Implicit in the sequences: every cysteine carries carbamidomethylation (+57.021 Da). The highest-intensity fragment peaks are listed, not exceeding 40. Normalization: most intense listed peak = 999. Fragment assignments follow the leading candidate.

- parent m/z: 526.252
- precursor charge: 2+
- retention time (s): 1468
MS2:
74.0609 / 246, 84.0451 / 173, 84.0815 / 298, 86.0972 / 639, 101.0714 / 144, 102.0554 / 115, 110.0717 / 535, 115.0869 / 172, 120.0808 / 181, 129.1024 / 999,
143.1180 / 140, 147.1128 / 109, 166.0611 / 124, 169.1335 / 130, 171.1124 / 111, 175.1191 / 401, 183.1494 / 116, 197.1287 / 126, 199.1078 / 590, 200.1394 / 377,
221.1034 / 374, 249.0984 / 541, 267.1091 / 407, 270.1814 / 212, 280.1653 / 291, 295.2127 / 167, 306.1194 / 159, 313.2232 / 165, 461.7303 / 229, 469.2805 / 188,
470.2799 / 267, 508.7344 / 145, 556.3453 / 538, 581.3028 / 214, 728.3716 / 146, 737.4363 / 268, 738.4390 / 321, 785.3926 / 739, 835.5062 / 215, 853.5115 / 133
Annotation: y7 at 785.3926, b2-H2O at 249.0984, imm(H) at 110.0717, b2 at 267.1091, y1 at 175.1191, imm(T) at 74.0609, y8++ at 461.7303, y5 at 581.3028, imm(F) at 120.0808, imm(E-H2O) at 84.0451, b3-H2O at 306.1194, y6 at 728.3716, a1 at 102.0554
Call: EHGFSTFAR [99%]
Modified residues: none
Chemical formula: C47H66N14O14
Explained intensity: 36%
Bonds covered: 5 of 8
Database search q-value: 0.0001
Source protein: HTH OST-type domain-containing protein (MXAN_0030, Q1DGB0)
Protein positions: 250-258

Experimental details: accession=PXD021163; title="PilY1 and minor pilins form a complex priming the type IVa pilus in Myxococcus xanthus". Organism of origin: Myxococcus xanthus DK 1622. Experimental condition: strain: DK1622 derivative. Digestion was done with trypsin. MS/MS acquired on Q Exactive.